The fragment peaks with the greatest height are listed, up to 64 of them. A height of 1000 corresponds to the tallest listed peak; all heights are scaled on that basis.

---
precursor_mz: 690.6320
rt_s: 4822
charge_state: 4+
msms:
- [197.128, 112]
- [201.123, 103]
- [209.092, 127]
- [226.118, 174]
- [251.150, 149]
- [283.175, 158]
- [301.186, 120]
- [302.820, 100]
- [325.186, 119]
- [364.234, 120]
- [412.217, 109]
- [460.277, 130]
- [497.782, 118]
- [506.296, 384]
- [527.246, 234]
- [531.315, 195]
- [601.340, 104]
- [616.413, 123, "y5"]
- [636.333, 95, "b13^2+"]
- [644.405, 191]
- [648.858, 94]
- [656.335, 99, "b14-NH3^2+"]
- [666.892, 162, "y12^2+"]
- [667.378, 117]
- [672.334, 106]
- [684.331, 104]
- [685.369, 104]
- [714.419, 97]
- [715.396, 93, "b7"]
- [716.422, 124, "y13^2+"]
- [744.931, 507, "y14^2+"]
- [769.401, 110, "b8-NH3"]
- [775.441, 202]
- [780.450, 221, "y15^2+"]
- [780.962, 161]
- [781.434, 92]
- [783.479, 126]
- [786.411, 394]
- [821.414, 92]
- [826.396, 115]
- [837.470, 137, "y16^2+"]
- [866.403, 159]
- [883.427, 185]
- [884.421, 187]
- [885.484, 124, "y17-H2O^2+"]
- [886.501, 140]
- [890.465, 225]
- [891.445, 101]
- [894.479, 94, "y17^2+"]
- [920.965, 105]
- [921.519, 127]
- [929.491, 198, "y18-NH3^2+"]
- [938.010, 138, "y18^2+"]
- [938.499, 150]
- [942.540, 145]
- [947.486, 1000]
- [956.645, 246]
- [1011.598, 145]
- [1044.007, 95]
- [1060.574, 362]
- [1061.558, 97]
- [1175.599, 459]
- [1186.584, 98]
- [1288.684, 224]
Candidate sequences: {"TGVKDLTAVSNNAGVDNFGLGLLLRSK": 0.90}
PTMs: none
Calculated monoisotopic mass: 2758.4977 Da
Precursor mass error: +0.4 ppm
Matched intensity: 20%
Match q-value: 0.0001
Source protein: Succinyl-CoA:3-ketoacid coenzyme A transferase 1, mitochondrial (Oxct1, Q9D0K2)
Position in protein: 80-106
Measured neutral mass: 2758.499 Da
Order not shown by the fragments: T1-T7, A8-V9, D16-L22, L23-K27
Likely co-fragmented peptide: KTKTPVQLDLGDMLAALEK/3 at m/z 691.05, with y4 460.277 | y5 531.315 | y7 775.441 | y8 890.465 | y9 947.486 | y10 1060.574 | y11 1175.599 | y12 1288.684

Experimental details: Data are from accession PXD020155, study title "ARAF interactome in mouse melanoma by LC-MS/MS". The sample is from Mus musculus. Conditions of this sample: strain: NRAS-mutated mouse melanoma cells; material: cultured melanoma cells; medium: HAM F-12 with 10% fetal bovine serum; extract: anti-ARAF immunoprecipitation, on-bead tryptic digest. Peptides were produced with trypsin as the protease. Fragment spectra were generated by HCD and measured on Q Exactive HF-X.